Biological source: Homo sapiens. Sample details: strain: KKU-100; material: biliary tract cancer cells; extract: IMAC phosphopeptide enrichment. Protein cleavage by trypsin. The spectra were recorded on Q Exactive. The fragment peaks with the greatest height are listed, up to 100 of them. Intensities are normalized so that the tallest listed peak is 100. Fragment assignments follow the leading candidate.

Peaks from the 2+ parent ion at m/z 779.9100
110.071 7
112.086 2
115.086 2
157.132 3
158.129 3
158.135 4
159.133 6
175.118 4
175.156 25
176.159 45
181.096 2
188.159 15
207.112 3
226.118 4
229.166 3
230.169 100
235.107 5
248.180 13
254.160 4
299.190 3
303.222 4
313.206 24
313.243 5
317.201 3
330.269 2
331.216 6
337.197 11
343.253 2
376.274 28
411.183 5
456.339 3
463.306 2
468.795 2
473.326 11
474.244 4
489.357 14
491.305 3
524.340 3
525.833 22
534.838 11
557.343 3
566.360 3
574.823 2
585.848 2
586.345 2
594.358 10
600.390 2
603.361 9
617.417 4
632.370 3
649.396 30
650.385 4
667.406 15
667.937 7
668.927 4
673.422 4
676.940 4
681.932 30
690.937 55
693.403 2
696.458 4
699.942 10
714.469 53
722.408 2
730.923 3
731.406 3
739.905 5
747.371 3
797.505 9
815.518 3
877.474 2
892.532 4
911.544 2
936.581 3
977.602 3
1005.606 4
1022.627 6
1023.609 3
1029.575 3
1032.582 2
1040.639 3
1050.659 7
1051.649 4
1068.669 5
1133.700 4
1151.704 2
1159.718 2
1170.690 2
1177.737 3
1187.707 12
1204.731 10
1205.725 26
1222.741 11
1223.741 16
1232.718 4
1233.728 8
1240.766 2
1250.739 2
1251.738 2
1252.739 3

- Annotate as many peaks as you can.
  376.274: y1 | 489.357: y2 | 617.417: y3 | 714.469: y4 | 574.823: y7^2+ | 411.183: b1 | 600.390: y3-NH3 | 696.458: y4-H2O | 797.505: y5-H3PO4 | 877.474: y5-H2O | 1050.659: y7-H3PO4 | 525.833: y7-H3PO4^2+ | 566.360: b3-H3PO4 | 747.371: b4-H3PO4 | 730.923: p-H3PO4^2+ | 112.086: Imm-R-NH3 | 230.169: intact tag

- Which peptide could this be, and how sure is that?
  1. (tmt)-T(ph)PRT(ph)PQLK(tmt) - 99%

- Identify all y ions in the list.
  y1, y2, y3, y4 and y7.

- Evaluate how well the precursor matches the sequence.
  Calculated m/z 779.9116 implies an error of -2.1 ppm.

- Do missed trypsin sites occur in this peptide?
  1 in total, after R3.

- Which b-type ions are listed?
  b1.